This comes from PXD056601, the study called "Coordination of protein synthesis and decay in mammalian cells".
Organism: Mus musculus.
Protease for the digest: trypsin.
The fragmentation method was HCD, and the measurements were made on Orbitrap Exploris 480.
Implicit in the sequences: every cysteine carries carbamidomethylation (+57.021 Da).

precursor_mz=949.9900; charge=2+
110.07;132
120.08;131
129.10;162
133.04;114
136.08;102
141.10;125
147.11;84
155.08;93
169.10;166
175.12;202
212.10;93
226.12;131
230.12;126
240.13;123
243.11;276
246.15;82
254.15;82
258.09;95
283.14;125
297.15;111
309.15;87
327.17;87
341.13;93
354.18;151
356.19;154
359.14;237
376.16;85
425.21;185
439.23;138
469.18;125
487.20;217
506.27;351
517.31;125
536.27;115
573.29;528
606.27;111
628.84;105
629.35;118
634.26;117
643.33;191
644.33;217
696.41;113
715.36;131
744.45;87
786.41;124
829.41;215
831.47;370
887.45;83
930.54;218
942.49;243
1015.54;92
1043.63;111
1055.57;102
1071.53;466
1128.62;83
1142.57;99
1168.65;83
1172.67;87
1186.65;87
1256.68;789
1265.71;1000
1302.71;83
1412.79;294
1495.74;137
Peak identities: 175.12: y1; 246.15: y2; 506.27: y4; 643.33: y5; 829.41: y6; 942.49: y7; 1055.57: y8; 1168.65: y9; 1265.71: y10; 1412.79: y11; 258.09: b2; 359.14: b3; 487.20: b4; 634.26: b5; 341.13: b3-H2O; 469.18: b4-H2O; 133.04: a1; 606.27: a5; 309.15: internal PTQ-H2O; 327.17: internal PTQ; 110.07: imm(H); 120.08: imm(F); 136.08: imm(Y)
Top candidate: CPTQFPLILWHPYAR
Confidence: 99%
Next best: nothing close
Error: -0.4 ppm
Matched intensity: 39%
Bond coverage: 12 of 14
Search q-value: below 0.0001
From protein: Protein Niban 2 (Niban2, Q8R1F1)
Position in protein: 154-168
Taxon: Mus musculus
Order taken from the database: C1-P2, P12-Y13
Another precursor seems to contribute: KGTITIQDTGIGMTQEELVSNLGTIAR/3 at m/z 949.50, with 517.31: y5; 831.47: y8; 930.54: y9; 1015.54: b10; 1128.62: b11; 1172.67: y11